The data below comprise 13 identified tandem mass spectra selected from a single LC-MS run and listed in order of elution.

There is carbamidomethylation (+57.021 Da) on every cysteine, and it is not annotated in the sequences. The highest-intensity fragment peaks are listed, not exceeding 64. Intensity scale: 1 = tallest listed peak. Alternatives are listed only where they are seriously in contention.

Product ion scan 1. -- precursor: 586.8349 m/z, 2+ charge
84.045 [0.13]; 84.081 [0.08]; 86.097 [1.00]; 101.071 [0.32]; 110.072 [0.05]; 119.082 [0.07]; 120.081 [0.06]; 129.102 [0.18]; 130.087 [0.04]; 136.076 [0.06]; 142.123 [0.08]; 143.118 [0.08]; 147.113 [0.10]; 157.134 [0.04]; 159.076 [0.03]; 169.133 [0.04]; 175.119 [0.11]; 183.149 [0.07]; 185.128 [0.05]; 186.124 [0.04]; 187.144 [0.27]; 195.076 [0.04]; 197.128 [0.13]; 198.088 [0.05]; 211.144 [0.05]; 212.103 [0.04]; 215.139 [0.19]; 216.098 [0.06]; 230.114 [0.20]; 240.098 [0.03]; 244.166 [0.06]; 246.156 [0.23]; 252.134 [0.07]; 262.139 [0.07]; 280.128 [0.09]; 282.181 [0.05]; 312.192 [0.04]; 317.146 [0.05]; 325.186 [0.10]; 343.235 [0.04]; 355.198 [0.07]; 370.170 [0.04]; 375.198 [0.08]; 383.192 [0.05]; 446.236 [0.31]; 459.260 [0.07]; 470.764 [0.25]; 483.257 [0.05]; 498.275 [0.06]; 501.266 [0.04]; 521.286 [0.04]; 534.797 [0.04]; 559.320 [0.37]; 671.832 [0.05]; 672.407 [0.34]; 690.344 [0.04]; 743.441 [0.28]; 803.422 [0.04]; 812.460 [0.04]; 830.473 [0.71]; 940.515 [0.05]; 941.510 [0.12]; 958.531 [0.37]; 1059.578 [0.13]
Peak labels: immonium E-H2O (84.045); immonium L/I (86.097); immonium Q (101.071); int. AL-CO (157.134); int. SA (159.076); y1 (175.119); int. AL (185.128); a2 (187.144); b2-H2O (197.128); int. QS-H2O (198.088); int. TQ-H2O (212.103); b2 (215.139); int. QS (216.098); int. TQ (230.114); y2 (246.156); int. TQS (317.146); b3-H2O (325.186); y3 (375.198); y4 (446.236); y9-H2O++ (470.764); b5-H2O (483.257); b5 (501.266); y10-H2O++ (521.286); y5 (559.320); y6 (672.407); y7 (743.441); y8-H2O (812.460); y8 (830.473); y9-H2O (940.515); y9-NH3 (941.510); y9 (958.531); y10 (1059.578)
Rank 1: ITQSALLAEAR
Match probability: 99%
Calculated monoisotopic mass: 1171.6561 Da | Mass error: -0.7 ppm | Source protein: DNA-dependent protein kinase catalytic subunit (PRKDC, P78527) | Position in protein: 2952-2962 | Protein's organism: Homo sapiens | Neutral mass: 1171.655 Da

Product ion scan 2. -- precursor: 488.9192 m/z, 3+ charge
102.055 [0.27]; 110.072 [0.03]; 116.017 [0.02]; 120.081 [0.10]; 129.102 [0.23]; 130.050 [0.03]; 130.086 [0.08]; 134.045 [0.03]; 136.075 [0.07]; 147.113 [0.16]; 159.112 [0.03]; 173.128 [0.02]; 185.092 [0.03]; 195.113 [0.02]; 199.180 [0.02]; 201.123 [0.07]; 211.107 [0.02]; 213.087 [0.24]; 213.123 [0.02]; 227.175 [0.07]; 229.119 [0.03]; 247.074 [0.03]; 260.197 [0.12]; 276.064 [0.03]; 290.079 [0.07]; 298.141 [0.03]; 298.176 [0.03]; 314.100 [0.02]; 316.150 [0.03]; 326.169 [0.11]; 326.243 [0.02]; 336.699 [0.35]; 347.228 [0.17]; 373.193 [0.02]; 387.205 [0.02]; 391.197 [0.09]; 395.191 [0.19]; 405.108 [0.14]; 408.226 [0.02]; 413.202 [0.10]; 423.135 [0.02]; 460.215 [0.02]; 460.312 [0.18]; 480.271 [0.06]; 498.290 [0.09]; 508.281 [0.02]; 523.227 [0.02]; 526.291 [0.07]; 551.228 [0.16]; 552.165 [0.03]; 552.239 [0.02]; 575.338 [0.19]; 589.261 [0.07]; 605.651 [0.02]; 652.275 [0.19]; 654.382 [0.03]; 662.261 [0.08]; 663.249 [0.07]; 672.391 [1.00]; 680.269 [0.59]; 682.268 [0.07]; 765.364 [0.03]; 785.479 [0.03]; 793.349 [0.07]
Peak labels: immonium E (102.055); immonium F (120.081); y1-H2O (129.102); y1-NH3 (130.086); y1 (147.113); int. IS-CO (173.128); int. PD-CO (185.092); int. IS (201.123); int. PD (213.087); int. DI (229.119); y2 (260.197); int. DC (276.064); int. CE (290.079); int. DIS-H2O (298.141); int. DIS (316.150); int. LPD (326.169); y6++ (336.699); y3 (347.228); b3 (391.197); int. DCE (405.108); int. PDIS (413.202); int. FDC (423.135); y4 (460.312); b4 (551.228); y5 (575.338); a5 (652.275); y6-H2O (654.382); b5-H2O (662.261); b5-NH3 (663.249); y6 (672.391); b5 (680.269); a6 (765.364); y7 (785.479); b6 (793.349)
Rank 1: KFDCELPDISLK
Match probability: 99%
Calculated monoisotopic mass: 1463.7330 Da | Mass error: +1.9 ppm | Source protein: RB1-inducible coiled-coil protein 1 (RB1CC1, Q8TDY2) | Position in protein: 569-580 | Protein's organism: Homo sapiens | Neutral mass: 1463.736 Da

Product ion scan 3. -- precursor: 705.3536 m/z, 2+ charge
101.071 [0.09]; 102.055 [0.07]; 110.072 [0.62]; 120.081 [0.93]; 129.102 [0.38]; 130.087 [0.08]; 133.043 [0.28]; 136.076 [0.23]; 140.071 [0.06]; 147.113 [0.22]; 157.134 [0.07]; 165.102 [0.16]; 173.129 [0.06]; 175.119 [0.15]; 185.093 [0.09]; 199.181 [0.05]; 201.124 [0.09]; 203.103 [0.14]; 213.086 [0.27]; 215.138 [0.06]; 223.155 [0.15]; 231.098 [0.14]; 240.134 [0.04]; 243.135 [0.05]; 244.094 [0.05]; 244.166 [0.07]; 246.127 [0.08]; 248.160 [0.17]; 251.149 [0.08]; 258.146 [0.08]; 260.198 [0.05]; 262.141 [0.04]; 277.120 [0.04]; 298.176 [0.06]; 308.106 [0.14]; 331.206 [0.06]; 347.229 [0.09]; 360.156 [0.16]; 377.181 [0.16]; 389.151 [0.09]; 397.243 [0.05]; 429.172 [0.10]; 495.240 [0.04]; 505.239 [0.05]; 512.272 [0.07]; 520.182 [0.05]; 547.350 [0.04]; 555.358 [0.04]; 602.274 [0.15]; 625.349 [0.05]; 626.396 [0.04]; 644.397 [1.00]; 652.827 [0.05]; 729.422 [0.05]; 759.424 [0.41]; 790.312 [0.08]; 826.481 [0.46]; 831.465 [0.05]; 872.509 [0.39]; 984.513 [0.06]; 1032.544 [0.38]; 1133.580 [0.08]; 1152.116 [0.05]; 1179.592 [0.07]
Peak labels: a1 (102.055); immonium F (120.081); y1-H2O (129.102); y1-NH3 (130.087); immonium C(cam) (133.043); y1 (147.113); int. SL-CO (173.129); int. PS (185.093); int. SL (201.124); a2 (203.103); b2-H2O (213.086); b2 (231.098); y2 (248.160); int. PSL (298.176); int. FC (308.106); y3 (347.229); b3-H2O (360.156); int. CLD (389.151); int. PSLV (397.243); b4-H2O (520.182); y5 (547.350); y6 (644.397); y7 (759.424); y8 (872.509); y9 (1032.544)
Rank 1: ETFCLDPSLVTK
Match probability: 99%
Calculated monoisotopic mass: 1408.6908 Da | Mass error: +1.3 ppm | Source protein: Signal recognition particle subunit SRP68 (SRP68, Q9UHB9) | Position in protein: 559-570 | Protein's organism: Homo sapiens | Neutral mass: 1408.693 Da

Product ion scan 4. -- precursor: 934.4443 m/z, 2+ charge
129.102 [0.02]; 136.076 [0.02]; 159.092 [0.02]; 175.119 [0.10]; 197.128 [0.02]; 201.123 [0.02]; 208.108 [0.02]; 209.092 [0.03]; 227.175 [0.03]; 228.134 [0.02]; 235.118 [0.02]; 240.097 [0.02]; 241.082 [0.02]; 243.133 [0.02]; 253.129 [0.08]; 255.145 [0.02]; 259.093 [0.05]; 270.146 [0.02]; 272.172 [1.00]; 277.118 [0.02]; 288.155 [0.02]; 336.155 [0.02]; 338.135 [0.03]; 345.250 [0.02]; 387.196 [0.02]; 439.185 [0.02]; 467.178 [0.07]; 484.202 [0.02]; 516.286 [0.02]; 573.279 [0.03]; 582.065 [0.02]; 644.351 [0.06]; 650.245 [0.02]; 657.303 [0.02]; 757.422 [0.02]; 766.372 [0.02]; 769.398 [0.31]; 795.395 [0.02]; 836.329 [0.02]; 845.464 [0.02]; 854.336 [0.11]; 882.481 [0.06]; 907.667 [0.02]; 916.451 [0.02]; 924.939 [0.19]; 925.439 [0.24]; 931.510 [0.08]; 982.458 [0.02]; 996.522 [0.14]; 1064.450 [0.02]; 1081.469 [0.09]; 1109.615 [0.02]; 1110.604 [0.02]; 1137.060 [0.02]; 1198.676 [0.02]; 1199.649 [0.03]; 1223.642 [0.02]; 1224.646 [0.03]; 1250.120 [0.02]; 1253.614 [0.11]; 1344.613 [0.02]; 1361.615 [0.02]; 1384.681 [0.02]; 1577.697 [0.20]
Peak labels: immonium W (159.092); y1 (175.119); int. PV (197.128); b2-H2O (208.108); b2-NH3 (209.092); int. NL (228.134); int. EE-H2O (241.082); y2-NH3 (255.145); int. EE (259.093); y2 (272.172); b3-NH3 (338.135); y3 (387.196); b4-NH3 (467.178); b4 (484.202); y4 (573.279); y6 (769.398); b7-NH3 (854.336); y7 (882.481); precursor-H2O++ (924.939); precursor-NH3++ (925.439); y8 (996.522); b9-NH3 (1081.469); y9 (1109.615); y10 (1223.642); y10 13C (1224.646); b13-H2O (1577.697)
Rank 1: QPEECNLNLPVWDPR picked at isotope +1
Match probability: 90%
Calculated monoisotopic mass: 1865.8730 Da | Source protein: Poly(A) polymerase alpha (PAPOLA, P51003) | Position in protein: 289-303 | Protein's organism: Homo sapiens | Neutral mass: 1866.874 Da (M+1 peak)

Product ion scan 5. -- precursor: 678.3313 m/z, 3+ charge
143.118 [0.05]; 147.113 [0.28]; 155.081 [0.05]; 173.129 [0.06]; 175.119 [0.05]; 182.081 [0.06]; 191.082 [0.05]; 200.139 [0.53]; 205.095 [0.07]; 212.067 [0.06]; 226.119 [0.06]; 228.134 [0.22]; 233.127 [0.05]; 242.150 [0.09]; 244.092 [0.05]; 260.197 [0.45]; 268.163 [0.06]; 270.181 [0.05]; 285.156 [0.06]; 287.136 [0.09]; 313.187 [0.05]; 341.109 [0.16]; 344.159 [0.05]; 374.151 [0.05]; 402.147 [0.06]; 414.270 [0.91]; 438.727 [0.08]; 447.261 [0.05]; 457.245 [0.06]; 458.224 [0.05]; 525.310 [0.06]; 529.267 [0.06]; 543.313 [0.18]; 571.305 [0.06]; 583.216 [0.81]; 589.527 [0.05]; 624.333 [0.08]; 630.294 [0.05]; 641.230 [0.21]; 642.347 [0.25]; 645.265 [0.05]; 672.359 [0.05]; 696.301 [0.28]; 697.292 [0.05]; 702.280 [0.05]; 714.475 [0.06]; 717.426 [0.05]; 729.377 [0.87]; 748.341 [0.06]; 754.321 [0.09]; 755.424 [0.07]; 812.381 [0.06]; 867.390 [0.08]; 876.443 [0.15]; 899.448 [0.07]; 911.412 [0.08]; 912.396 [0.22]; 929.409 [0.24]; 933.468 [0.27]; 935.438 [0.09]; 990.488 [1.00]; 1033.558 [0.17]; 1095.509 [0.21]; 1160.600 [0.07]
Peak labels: y1 (147.113); int. PG (155.081); a2 (200.139); int. GF (205.095); b2 (228.134); int. DQ (244.092); y2 (260.197); int. PGI (268.163); b3 (285.156); y4 (414.270); y8++ (438.727); y5 (543.313); y6 (672.359); y7 (729.377); y8 (876.443); b9 (929.409); y9 (933.468); y10 (990.488); y12 (1160.600)
Rank 1: NIGWGTDQGIGGFGEEPGIK picked at isotope +1
Match probability: 90%
Calculated monoisotopic mass: 2030.9698 Da | Source protein: Immediate early response 3-interacting protein 1 (IER3IP1, Q9Y5U9) | Position in protein: 30-49 | Protein's organism: Homo sapiens | Neutral mass: 2031.972 Da (M+1 peak)

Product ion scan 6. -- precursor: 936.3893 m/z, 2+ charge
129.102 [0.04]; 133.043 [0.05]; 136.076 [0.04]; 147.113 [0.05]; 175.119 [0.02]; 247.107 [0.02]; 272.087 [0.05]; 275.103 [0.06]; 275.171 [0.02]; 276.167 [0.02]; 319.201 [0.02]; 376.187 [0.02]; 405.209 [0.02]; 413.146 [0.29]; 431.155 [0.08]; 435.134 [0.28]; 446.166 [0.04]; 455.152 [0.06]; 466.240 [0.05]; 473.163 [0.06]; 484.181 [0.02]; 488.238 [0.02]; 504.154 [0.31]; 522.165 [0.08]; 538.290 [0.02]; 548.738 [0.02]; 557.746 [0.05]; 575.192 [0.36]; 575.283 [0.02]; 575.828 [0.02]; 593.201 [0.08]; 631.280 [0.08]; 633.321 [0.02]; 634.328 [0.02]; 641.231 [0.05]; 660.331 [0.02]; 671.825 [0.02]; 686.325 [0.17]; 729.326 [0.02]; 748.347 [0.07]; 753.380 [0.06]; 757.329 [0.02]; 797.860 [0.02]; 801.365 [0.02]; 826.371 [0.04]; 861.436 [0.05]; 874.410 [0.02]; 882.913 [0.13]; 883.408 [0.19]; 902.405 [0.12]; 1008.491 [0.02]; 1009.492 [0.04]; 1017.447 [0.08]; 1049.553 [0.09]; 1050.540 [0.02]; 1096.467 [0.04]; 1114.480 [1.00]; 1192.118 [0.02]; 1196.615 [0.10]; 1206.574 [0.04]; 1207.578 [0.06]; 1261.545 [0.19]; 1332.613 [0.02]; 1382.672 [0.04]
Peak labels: immonium C(cam) (133.043); immonium Y (136.076); y1 (175.119); b2-NH3 (275.103); b3-NH3 (435.134); y4 (466.240); b4-NH3 (522.165); y10-H2O++ (548.738); y10++ (557.746); b5-NH3 (593.201); y11++ (631.280); y6 (686.325); y7 (801.365); y8 (902.405); y9 (1017.447); y10-H2O (1096.467); y10 (1114.480); y11 (1261.545)
Rank 1: QYCSAFPDTDGYFGSR picked at isotope +1
Match probability: 90%
Calculated monoisotopic mass: 1869.7628 Da | Source protein: mRNA (2'-O-methyladenosine-N(6)-)-methyltransferase (PCIF1, Q9H4Z3) | Position in protein: 522-537 | Protein's organism: Homo sapiens | Neutral mass: 1870.764 Da (M+1 peak)

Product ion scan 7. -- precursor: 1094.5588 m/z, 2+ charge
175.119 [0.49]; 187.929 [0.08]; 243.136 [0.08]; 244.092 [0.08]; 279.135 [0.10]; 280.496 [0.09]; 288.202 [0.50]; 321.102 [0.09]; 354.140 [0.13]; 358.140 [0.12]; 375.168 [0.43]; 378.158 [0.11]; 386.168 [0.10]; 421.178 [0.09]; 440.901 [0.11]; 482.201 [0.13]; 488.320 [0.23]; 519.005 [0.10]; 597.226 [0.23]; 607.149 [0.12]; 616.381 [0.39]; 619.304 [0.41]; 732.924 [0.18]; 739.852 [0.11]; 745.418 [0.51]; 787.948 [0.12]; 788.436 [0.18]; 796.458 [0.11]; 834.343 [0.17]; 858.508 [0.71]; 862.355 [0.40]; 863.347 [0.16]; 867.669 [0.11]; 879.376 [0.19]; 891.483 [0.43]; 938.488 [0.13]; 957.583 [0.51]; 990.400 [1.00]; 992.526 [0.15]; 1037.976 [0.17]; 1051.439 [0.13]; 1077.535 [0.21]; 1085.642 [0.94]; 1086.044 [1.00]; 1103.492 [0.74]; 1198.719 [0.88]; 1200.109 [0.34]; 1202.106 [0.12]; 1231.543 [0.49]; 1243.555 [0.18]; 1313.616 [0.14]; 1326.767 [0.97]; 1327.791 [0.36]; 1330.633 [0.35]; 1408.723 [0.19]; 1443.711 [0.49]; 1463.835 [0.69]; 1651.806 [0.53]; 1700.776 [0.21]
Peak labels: y1 (175.119); int. LE (243.136); int. QD (244.092); y2 (288.202); b3 (354.140); b4 (482.201); y4 (488.320); b5 (597.226); y5 (616.381); y6 (745.418); y13-NH3++ (787.948); y13++ (796.458); y7 (858.508); b7 (862.355); y8 (957.583); b8 (990.400); y9 (1085.642); precursor-NH3++ (1086.044); b9 (1103.492); y10 (1198.719); b10 (1231.543); y11 (1326.767); b11 (1330.633); b12 (1443.711); y12 (1463.835); b14 (1700.776)
Rank 1: (pyro)-QNQQDQHQIQVLEQSILR
Match probability: 99%
Calculated monoisotopic mass: 2187.1032 Da | Mass error: -0.1 ppm | Source protein: Palmdelphin (PALMD, Q9NP74) | Position in protein: 67-84 | Protein's organism: Homo sapiens | Neutral mass: 2187.103 Da

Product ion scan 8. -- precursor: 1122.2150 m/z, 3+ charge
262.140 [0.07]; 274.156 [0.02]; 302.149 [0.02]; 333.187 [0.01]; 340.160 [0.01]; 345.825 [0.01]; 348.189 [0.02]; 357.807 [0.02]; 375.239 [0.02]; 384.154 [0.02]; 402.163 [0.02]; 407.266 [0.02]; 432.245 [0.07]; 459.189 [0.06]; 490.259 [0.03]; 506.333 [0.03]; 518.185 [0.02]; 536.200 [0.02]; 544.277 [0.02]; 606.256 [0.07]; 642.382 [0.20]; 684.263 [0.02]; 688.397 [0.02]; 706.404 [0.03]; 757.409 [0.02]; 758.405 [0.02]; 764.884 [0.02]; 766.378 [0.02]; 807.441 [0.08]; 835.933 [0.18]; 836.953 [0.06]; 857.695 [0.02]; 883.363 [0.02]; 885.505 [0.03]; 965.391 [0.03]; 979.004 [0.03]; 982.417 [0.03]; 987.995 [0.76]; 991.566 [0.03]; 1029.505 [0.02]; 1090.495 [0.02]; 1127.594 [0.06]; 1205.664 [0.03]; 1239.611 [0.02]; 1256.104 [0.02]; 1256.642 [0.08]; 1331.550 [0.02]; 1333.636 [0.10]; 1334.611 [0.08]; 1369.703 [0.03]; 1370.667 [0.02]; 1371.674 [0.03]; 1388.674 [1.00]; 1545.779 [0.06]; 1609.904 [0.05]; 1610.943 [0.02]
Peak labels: y3 (375.239); y4 (490.259); b13-NH3++ (764.884); y7 (807.441); y9 (991.566); y11 (1205.664); b24++ (1388.674); b13 (1545.779)
Rank 1: (ac)-IWHVIGDHFNKVGCNPNEDVAIFAVDSLR
Match probability: 85%
Runners-up: anything else (15%)
Calculated monoisotopic mass: 3363.6459 Da | Mass error: -6.7 ppm | Source protein: Brefeldin A-inhibited guanine nucleotide-exchange protein 2 (ARFGEF2, Q9Y6D5) | Position in protein: 1134-1162 | Protein's organism: Homo sapiens | Neutral mass: 3363.623 Da

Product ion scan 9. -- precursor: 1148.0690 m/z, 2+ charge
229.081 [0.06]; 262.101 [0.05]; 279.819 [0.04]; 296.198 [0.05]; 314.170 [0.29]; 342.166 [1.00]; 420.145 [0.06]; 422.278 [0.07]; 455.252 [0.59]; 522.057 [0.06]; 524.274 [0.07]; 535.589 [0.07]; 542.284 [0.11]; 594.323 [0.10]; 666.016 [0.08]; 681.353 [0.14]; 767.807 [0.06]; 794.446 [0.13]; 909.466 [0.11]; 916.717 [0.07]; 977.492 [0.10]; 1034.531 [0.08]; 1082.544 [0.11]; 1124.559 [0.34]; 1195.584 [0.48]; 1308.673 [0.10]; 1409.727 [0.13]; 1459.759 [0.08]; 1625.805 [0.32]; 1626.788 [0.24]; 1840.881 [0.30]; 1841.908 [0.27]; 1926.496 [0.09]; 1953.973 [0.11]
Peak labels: b2 (229.081); a3 (314.170); b3 (342.166); y3 (422.278); b4 (455.252); b5-H2O (524.274); b5 (542.284); y5 (594.323); y6 (681.353); y7 (794.446); y8 (909.466); y18++ (977.492); b10-H2O (1082.544); y10 (1124.559); y11 (1195.584); y12 (1308.673); y13 (1409.727); y15 (1625.805); y17 (1840.881); y18 (1953.973)
Rank 1: (ac)-ADILSQSETLASQDLSGDFKK
Match probability: 99%
Calculated monoisotopic mass: 2294.1278 Da | Mass error: -1.9 ppm | Source protein: Kanadaptin (SLC4A1AP, Q9BWU0) | Position in protein: 2-22 | Protein's organism: Homo sapiens | Neutral mass: 2294.123 Da

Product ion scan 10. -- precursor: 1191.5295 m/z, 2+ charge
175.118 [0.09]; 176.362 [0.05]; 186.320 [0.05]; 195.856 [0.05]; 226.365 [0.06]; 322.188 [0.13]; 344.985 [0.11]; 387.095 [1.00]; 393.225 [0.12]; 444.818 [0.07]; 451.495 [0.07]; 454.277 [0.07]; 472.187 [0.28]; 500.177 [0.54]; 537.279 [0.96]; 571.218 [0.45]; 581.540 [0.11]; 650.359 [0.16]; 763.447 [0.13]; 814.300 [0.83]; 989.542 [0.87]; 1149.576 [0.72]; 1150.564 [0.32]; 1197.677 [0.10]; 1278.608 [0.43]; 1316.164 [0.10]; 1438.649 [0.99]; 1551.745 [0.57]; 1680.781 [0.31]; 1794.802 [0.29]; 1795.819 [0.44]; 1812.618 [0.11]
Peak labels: y1 (175.118); y2 (322.188); b3-NH3 (387.095); y3 (393.225); b4-NH3 (500.177); y5 (537.279); b5-NH3 (571.218); y6 (650.359); y7 (763.447); b7-NH3 (814.300); y9 (989.542); y10 (1149.576); y11 (1278.608); y12 (1438.649); y13 (1551.745); y14 (1680.781); y15 (1794.802); y15 13C (1795.819)
Rank 1: CN(deam)QIANELCECPELLGSAFR
Match probability: 85%
Runners-up: CNQ(deam)IANELCECPELLGSAFR (15%)
Positional isomers that this scan does not fully resolve.
Calculated monoisotopic mass: 2381.0450 Da | Mass error: -0.2 ppm | Source protein: Glutamate--cysteine ligase catalytic subunit (GCLC, P48506) | Position in protein: 605-624 | Protein's organism: Homo sapiens | Neutral mass: 2381.044 Da

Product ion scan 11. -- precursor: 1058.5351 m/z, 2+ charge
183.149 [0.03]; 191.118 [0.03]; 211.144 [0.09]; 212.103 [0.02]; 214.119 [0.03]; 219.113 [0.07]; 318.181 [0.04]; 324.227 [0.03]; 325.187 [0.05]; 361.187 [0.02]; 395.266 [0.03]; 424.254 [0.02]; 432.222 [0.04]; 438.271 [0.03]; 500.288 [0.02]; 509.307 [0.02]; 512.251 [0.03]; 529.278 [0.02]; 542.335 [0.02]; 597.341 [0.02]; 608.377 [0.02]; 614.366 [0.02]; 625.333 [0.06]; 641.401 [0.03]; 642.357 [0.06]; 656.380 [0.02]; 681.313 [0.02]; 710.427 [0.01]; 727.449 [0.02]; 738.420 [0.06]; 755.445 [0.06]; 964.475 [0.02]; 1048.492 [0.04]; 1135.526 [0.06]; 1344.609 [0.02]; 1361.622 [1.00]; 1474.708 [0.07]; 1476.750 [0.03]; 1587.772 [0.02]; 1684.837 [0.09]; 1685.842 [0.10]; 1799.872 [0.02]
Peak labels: int. PL-CO (183.149); a2 (191.118); int. PL (211.144); int. NP (212.103); int. VN (214.119); b2 (219.113); b3 (318.181); int. PLI (324.227); int. NPL (325.187); int. FVN (361.187); int. VNPL (424.254); b4 (432.222); int. NPLI (438.271); b5-NH3 (512.251); b5 (529.278); a6 (614.366); b6-NH3 (625.333); b6 (642.357); y11++ (681.313); a7 (727.449); b7-NH3 (738.420); b7 (755.445); y8 (1048.492); y9 (1135.526); y11-NH3 (1344.609); y11 (1361.622); y12 (1474.708); y13 (1587.772); y14 (1684.837); y14 13C (1685.842)
Rank 1: AFVNPLIPESPEEEELFR
Match probability: 90%
Calculated monoisotopic mass: 2115.0524 Da | Mass error: +1.5 ppm | Source protein: Acyl-coenzyme A thioesterase 9, mitochondrial (ACOT9, Q9Y305) | Position in protein: 214-231 | Protein's organism: Homo sapiens | Neutral mass: 2115.056 Da

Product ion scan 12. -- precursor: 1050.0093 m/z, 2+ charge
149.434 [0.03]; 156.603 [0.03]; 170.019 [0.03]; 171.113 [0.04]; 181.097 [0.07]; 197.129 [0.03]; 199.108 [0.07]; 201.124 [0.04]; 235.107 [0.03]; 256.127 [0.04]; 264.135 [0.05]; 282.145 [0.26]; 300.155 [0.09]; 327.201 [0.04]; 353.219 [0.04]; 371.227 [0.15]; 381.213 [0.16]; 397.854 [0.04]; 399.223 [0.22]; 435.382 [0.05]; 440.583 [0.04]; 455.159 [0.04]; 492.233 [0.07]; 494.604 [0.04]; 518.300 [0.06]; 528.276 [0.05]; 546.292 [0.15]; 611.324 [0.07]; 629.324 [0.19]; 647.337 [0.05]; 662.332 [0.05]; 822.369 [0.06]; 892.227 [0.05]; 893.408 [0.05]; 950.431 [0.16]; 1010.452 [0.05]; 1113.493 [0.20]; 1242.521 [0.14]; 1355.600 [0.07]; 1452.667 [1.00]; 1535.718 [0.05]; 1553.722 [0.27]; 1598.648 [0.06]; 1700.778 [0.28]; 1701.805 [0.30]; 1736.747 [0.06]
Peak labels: a2 (171.113); b2-H2O (181.097); b2 (199.108); int. TV (201.124); b3-H2O (282.145); b3 (300.155); a4 (371.227); b4-H2O (381.213); b4 (399.223); y4 (492.233); a5 (518.300); b5-H2O (528.276); b5 (546.292); b6-H2O (629.324); b6 (647.337); y6 (662.332); y7 (822.369); y8 (893.408); y9 (950.431); y10 (1113.493); y11 (1242.521); y12 (1355.600); y13 (1452.667); y14-H2O (1535.718); y14 (1553.722); y15 (1700.778)
Rank 1: PTTVFTPLEYGACGLSEEK
Match probability: 90%
Calculated monoisotopic mass: 2097.9929 Da | Mass error: +5.3 ppm | Source protein: Thioredoxin reductase 1, cytoplasmic (TXNRD1, Q16881) | Position in protein: 521-539 | Protein's organism: Homo sapiens | Neutral mass: 2098.004 Da

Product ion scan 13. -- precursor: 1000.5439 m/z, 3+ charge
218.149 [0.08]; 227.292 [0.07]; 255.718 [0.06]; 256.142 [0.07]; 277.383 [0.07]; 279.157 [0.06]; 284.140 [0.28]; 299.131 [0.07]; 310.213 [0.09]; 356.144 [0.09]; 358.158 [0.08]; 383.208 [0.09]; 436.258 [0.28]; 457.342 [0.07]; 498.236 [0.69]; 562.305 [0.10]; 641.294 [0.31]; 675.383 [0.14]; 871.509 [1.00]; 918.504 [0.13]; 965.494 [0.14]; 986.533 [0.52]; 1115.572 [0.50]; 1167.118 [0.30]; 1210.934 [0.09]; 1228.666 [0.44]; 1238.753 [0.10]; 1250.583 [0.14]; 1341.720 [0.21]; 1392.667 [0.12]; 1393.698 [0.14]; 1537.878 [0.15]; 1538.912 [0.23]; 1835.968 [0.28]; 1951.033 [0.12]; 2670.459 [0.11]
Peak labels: y2 (218.149); int. PVL (310.213); y8++ (436.258); int. WVDP (498.236); y5 (562.305); y6 (675.383); y8 (871.509); y17++ (918.504); y9 (986.533); y10 (1115.572); y11 (1228.666); y12 (1341.720); y14 (1537.878); y17 (1835.968); y18 (1951.033)
Rank 1: TQRHKLWVDPNSPVLLEDPVLCALAK
Match probability: 90%
Calculated monoisotopic mass: 2998.6062 Da | Mass error: +1.2 ppm | Source protein: Aldo-keto reductase family 1 member C4 (AKR1C4, P17516) | Position in protein: 221-246 | Protein's organism: Homo sapiens | Neutral mass: 2998.610 Da

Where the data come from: Source organism: Homo sapiens. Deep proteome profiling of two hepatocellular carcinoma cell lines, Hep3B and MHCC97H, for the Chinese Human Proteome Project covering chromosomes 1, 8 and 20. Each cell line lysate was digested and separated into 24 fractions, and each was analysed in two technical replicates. Recorded for this sample: run type: fraction series; strain: MHCC97H; material: cells; health: hepatocellular carcinoma; method: Q Exactive, data-dependent LC-MS/MS; fraction: fraction 5. Fragmentation was carried out by HCD.